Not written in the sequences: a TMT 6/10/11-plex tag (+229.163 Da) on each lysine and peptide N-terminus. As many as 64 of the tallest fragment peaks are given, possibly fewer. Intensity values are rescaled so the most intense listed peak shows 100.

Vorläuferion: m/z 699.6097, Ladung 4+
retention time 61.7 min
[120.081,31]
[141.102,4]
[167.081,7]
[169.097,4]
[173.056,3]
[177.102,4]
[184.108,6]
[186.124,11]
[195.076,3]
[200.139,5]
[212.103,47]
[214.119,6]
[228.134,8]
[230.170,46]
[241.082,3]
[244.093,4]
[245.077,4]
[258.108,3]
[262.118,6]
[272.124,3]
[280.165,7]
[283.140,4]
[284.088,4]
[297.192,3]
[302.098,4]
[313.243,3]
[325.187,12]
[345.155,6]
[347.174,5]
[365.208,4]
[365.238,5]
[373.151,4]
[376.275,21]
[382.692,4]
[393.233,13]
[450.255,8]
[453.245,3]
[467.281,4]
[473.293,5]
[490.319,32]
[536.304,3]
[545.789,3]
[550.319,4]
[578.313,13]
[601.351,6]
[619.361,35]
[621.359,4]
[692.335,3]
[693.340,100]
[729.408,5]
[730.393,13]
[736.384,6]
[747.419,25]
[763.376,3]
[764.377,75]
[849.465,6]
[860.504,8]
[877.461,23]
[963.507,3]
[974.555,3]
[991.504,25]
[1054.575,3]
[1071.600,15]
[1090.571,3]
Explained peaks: [(376.275, "y1 +K"), (490.319, "y2 +N"), (619.361, "y3 +E"), (747.419, "y4 +Q"), (860.504, "y5 +I"), (974.555, "y6 +N"), (1071.600, "y7 +P"), (536.304, "y7++"), (393.233, "b1 +Y"), (450.255, "b2 +G"), (578.313, "b3 +Q"), (693.340, "b4 +D"), (764.377, "b5 +A"), (877.461, "b6 +I"), (991.504, "b7 +N"), (1090.571, "b8 +V"), (473.293, "y2-NH3"), (601.351, "y3-H2O"), (729.408, "y4-H2O"), (730.393, "y4-NH3"), (365.208, "y4-H2O++"), (1054.575, "y7-NH3"), (365.238, "a1"), (550.319, "a3"), (736.384, "a5"), (849.465, "a6"), (963.507, "a7"), (141.102, "int. AP-CO"), (169.097, "int. AP"), (173.056, "int. GD"), (184.108, "int. PN-CO"), (186.124, "int. NV-CO"), (200.139, "int. IN-CO"), (212.103, "int. PN"), (214.119, "int. NV"), (228.134, "int. IN"), (244.093, "int. QD"), (245.077, "int. DE"), (258.108, "int. QE"), (262.118, "int. GGF"), (272.124, "int. VGD"), (283.140, "int. APN"), (284.088, "int. GDE-H2O"), (302.098, "int. GDE"), (325.187, "int. PNI"), (453.245, "int. PNIQ"), (120.081, "immonium F"), (230.170, "tag ion")]
ID: YGQDAINVGDEGGFAPNIQENK picked at isotope +1 (99%)
Formula: C116[13C]8H190N30[15N]2O41
Calculated monoisotopic mass: 2793.3975 Da
Share of listed intensity explained: 91%
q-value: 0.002
Protein: phosphopyruvate hydratase (KIW84_031434, A0A9D4XT24)
Protein positions: 205-226
Species: Pisum sativum
Observed mass: 2794.410 Da (M+1 peak)

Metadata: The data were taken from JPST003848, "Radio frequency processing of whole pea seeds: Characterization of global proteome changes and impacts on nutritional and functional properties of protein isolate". The origin of the sample is Lathyrus oleraceus subsp. oleraceus. Conditions of this sample: material: seed protein isolate. Proteolysis was carried out with trypsin. Instrument: Q Exactive; fragmentation: HCD.